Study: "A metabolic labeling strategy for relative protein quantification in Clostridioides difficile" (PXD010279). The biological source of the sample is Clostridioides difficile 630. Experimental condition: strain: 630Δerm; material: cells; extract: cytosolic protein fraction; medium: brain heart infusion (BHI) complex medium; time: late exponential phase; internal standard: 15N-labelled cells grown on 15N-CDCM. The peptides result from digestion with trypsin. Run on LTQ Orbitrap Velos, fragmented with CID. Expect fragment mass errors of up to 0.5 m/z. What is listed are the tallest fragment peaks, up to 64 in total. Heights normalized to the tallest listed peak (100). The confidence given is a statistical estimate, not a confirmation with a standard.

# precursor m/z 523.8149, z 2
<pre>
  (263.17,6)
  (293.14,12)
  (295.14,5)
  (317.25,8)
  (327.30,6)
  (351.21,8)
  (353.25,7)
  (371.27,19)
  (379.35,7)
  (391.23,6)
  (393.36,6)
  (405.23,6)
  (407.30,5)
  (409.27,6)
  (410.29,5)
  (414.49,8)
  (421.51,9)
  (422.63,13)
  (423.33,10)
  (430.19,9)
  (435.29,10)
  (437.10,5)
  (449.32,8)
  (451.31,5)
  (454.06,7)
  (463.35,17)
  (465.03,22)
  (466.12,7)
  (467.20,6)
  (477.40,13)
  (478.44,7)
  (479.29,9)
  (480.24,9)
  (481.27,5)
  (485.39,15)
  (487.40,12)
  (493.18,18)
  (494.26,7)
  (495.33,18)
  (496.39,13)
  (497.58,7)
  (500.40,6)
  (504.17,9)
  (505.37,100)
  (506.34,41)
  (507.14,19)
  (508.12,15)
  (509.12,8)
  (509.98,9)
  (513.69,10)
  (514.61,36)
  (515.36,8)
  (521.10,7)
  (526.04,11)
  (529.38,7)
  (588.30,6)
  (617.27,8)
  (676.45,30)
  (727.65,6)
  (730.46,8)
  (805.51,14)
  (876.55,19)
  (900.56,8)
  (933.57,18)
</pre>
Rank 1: LGAEFVIAVK
Reliability: firm, 99%
PTMs: none; Molecular formula: C50H83N11O13; Theoretical neutral mass: 1045.6172 Da; Error: -1.8 ppm; Explained intensity: 24%; Protein: Aspartate--tRNA ligase (aspS, Q183H4); Location: 71-80; Species: Clostridioides difficile; Measured neutral mass: 1045.615 Da; Residues whose order the peaks leave open: A8-V9
Peak labels:
317.25  y(3)+
353.25  b(4)-H2O+
371.27  b(4)+
500.40  b(5)-H2O+
514.61  precursor-H2O++
529.38  y(5)+
617.27  b(6)+
676.45  y(6)+
730.46  b(7)+
805.51  y(7)+
876.55  y(8)+
900.56  b(9)+
933.57  y(9)+